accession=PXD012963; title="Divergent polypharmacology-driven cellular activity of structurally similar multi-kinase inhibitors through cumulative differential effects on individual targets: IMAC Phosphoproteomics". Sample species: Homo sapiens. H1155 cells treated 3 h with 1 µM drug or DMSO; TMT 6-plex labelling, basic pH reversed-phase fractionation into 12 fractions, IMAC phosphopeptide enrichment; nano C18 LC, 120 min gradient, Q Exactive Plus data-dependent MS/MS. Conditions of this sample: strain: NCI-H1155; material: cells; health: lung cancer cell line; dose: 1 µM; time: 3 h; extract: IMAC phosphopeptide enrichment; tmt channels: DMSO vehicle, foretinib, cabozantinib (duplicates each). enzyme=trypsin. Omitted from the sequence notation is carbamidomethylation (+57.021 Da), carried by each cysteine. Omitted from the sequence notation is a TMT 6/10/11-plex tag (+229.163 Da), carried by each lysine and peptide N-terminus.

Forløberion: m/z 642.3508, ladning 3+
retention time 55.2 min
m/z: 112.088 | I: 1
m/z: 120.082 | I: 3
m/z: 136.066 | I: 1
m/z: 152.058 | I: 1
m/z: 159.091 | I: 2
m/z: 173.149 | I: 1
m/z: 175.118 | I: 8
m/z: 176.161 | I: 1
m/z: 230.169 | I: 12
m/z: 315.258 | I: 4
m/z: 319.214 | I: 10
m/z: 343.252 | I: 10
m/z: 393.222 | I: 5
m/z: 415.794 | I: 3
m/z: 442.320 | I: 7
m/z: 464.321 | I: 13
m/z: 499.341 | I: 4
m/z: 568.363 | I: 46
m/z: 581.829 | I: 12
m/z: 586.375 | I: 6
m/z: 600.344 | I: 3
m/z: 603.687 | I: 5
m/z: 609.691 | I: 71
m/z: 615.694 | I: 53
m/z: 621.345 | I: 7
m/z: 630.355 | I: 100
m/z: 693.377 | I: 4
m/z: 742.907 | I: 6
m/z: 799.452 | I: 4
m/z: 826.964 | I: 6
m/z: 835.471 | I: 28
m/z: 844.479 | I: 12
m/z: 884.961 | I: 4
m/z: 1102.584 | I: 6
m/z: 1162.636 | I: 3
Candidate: LVGS(ph)PPWKEAFR [99%]
PTMs: phosphorylation on S4
Molecular formula: C82[13C]8H140N19[15N]2O23P
Theoretical neutral mass: 1924.0378 Da
Mass error: -3.7 ppm
Backbone bonds with an ion: 7 of 11
From protein: RPA-interacting protein (RPAIN, Q86UA6)
Order taken from the database: P6-E9, A10-F11
Peak assignments: 175.118 [y1], 393.222 [y3], 581.829 [y7++], 630.355 [y8++], 343.252 [b1], 442.320 [b2], 499.341 [b3], 621.345 [y8-H2O++], 693.377 [y10-H3PO4++], 742.907 [y11-H3PO4++], 568.363 [b4-H3PO4], 315.258 [a1], 609.691 [precursor-H3PO4+++], 120.082 [imm F], 159.091 [imm W], 230.169 [cleaved tag]